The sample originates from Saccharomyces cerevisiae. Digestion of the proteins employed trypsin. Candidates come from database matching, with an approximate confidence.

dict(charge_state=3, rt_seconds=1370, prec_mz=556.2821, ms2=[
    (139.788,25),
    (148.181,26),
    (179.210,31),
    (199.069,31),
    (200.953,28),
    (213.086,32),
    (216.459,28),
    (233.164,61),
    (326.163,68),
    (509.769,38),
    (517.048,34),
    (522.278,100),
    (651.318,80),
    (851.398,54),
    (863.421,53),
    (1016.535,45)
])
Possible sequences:
1. LRDHEPDLESQISK (0.60)
Observed mass: 1665.824 Da
Explained peaks:
y9 1016.54
b4 522.28
b5 651.32
b5++ 326.16